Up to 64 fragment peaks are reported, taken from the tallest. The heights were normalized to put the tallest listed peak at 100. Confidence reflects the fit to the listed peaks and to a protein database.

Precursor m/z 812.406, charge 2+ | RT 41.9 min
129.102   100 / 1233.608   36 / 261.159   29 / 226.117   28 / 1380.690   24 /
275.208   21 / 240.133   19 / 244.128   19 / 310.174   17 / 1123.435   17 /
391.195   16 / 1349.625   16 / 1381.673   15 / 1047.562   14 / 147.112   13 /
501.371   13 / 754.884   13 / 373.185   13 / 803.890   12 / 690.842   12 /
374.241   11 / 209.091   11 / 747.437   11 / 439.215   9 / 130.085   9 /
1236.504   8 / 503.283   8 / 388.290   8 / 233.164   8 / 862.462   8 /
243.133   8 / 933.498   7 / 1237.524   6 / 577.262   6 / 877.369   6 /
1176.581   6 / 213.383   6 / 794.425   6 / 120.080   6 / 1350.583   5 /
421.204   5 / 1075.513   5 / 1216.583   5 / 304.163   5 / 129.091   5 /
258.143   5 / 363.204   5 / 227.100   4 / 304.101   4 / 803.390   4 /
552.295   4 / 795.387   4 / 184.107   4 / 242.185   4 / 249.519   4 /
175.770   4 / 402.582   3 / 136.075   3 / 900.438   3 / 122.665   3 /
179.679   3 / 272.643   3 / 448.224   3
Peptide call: DKFGENADMDLLKK
ID confidence: very high, 99%
Close rivals: none
PTMs: none
Monoisotopic mass: 1622.7974 Da
Bond coverage: 12 of 13
Neutral mass: 1622.797 Da
Order taken from the database: M9-D10
Assignments:
147.112  y1 +K
275.208  y2 +K
388.290  y3 +L
501.371  y4 +L
747.437  y6 +MD
862.462  y7 +D
933.498  y8 +A
1047.562  y9 +N
1176.581  y10 +E
1233.608  y11 +G
1380.690  y12 +F
690.842  y12²⁺
754.884  y13²⁺ +K
244.128  b2 +DK
391.195  b3 +F
448.224  b4 +G
577.262  b5 +E
877.369  b8 +NAD
1123.435  b10 +MD
1236.504  b11 +L
1349.625  b12 +L
129.102  y1-H2O
130.085  y1-NH3
1216.583  y11-NH3
226.117  b2-H2O
227.100  b2-NH3
373.185  b3-H2O
363.204  a3
803.390  p-H2O²⁺
803.890  p-NH3²⁺
242.185  internal LK
120.080  immonium F

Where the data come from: The sample material stems from Maribacter sp. MAR_2009_72. Experimental condition: strain: MAR_2009_72 (DSM 29384); material: cells; medium: HaHa_100V with 0.3 g/L casamino acids; treatment: galactose; dose: 2 g/L; time: harvest at OD600 0.25. Protein cleavage by trypsin. Mass spectrometer: Q Exactive HF. Fragmentation method: HCD.